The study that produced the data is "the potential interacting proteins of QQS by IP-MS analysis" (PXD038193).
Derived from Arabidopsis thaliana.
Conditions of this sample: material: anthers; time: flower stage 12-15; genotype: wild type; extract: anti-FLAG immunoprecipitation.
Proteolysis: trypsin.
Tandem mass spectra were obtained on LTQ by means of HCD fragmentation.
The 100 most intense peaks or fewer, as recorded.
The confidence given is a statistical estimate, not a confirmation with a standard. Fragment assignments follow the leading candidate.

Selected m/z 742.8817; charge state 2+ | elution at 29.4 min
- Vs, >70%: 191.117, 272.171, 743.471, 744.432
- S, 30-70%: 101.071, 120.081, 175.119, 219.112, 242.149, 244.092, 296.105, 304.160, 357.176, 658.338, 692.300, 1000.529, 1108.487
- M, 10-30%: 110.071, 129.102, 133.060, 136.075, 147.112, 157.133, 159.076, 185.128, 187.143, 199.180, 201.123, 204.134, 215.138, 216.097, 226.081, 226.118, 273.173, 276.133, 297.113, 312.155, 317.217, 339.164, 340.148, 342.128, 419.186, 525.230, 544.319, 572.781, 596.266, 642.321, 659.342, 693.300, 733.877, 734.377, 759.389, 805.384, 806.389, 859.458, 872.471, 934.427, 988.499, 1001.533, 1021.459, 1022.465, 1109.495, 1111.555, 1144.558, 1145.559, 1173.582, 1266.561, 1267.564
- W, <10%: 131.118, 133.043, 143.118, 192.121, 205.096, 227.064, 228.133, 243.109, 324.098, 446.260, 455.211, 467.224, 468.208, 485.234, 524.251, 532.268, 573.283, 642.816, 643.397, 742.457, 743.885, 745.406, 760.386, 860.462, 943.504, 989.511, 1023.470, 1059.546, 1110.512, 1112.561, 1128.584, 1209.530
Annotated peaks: [(147.11, "y1 +K"), (204.13, "y2 +G"), (317.22, "y3 +I"), (446.26, "y4 +E"), (658.34, "y6 +PD"), (759.39, "y7 +T"), (872.47, "y8 +L"), (943.50, "y9 +A"), (1000.53, "y10 +G"), (1128.58, "y11 +Q"), (244.09, "b2 +QD"), (357.18, "b3 +I"), (485.23, "b4 +Q"), (129.10, "y1-18"), (1111.56, "y11-17"), (226.08, "b2-18"), (227.06, "b2-17"), (339.16, "b3-18"), (340.15, "b3-17"), (467.22, "b4-18"), (468.21, "b4-17"), (525.23, "b5-17"), (596.27, "b6-17"), (101.07, "a1"), (216.10, "a2"), (733.88, "precursor-18^2"), (242.15, "GAL internal"), (342.13, "PDE internal"), (455.21, "PDEI internal"), (659.34, "y6 13C"), (734.38, "precursor-18^2 13C"), (760.39, "y7 13C"), (1001.53, "y10 13C"), (1112.56, "y11-17 13C")]
Top hit: QDIQGALTPDEIGK
ID confidence: high
Alternative assignments: -
Calculated monoisotopic mass: 1483.7518 Da | Mass error: -2.0 ppm | Intensity explained: 34% | Cleavages seen: 11 of 13 | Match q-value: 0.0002 | Organism: Arabidopsis thaliana | Order not fixed by the main ion series: Q1-D2, P9-D10